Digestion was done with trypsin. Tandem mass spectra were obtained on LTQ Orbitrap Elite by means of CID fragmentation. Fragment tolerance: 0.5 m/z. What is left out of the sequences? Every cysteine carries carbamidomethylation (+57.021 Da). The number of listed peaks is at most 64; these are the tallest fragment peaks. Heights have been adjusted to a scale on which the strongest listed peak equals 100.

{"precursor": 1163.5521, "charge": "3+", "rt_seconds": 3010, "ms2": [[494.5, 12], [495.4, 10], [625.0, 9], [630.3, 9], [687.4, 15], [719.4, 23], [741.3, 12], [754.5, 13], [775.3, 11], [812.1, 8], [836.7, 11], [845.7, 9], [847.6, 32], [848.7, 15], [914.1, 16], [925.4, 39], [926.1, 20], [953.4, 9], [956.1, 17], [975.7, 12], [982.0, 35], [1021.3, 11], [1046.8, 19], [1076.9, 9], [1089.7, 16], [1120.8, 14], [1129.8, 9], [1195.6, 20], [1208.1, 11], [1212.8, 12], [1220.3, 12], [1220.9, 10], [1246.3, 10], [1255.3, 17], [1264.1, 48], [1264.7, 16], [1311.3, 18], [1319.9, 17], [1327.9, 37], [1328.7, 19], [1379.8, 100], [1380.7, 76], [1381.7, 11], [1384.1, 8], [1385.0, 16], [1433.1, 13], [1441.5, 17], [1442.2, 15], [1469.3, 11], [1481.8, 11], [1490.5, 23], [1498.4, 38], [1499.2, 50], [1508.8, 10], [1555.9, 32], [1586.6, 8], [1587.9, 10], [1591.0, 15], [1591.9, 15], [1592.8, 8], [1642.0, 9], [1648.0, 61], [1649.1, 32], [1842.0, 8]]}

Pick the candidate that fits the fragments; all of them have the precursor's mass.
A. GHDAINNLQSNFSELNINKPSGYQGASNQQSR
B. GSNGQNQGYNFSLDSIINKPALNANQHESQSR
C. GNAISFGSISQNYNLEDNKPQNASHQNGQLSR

GHDAINNLQSNFSELNINKPSGYQGASNQQSR, choice A. Matches (b and y ions) = 18 for A, 2 for B and 1 for C.

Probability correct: 99%
Labelled peaks:
719.4  y6
754.5  y14^2
847.6  y8
848.7  y8 isotope
925.4  y17^2
953.4  b27^3
975.7  y9
982.0  y18^2
1089.7  y20^2
1195.6  y11
1220.3  y22^2
1264.1  y23^2
1327.9  y24^2
1379.8  y13
1380.7  y13 isotope
1384.1  y25^2
1441.5  y26^2
1498.4  y27^2
1648.0  y30^2